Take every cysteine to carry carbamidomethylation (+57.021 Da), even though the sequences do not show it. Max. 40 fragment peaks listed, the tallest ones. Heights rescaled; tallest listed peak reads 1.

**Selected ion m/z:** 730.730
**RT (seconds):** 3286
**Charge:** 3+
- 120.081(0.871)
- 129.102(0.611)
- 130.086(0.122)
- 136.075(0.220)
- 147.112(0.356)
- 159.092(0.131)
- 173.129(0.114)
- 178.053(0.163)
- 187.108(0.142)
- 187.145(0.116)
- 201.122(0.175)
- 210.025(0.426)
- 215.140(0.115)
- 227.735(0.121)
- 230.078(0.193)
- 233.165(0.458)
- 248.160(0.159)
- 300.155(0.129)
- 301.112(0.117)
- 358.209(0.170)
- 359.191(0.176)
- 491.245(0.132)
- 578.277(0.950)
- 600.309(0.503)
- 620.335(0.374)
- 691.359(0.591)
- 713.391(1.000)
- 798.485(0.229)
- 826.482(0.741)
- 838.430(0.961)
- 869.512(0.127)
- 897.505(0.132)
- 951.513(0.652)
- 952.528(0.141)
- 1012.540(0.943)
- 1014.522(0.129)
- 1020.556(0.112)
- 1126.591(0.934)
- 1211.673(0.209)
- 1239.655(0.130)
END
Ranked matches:
#1 (ac)-RQATTIIADNIIFLSDQTK (0.99)
Mods: acetylation on the N-terminus; Elemental formula: C96H160N26O32; Calculated mass: 2189.1692 Da; Backbone bonds with an ion: 13 of 18; Source protein: Single-stranded DNA-binding protein, mitochondrial (SSBP1, Q04837); Taxon: Homo sapiens; Neutral mass: 2189.168 Da
Assigned peaks: {"immonium F": 120.081, "y1-H2O+": 129.102, "y1-NH3+": 130.086, "y1+": 147.112, "internal-LS-CO": 173.129, "internal-TI-CO": 187.145, "internal-LS": 201.122, "internal-TI": 215.140, "internal-DN": 230.078, "y2+": 248.160, "internal-IAD": 300.155, "internal-ADN": 301.112, "y3-H2O+": 358.209, "y3-NH3+": 359.191, "y4+": 491.245, "y5+": 578.277, "b5+": 600.309, "b11++": 620.335, "y6+": 691.359, "b6+": 713.391, "a7+": 798.485, "b7+": 826.482, "y7+": 838.430, "b8+": 897.505, "y8+": 951.513, "b9+": 1012.540, "b10+": 1126.591, "a11+": 1211.673, "b11+": 1239.655}

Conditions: The sample was sourced from Homo sapiens. Sample conditions: material: ejaculated spermatozoa. Protease used: trypsin. MS/MS fragmentation: HCD.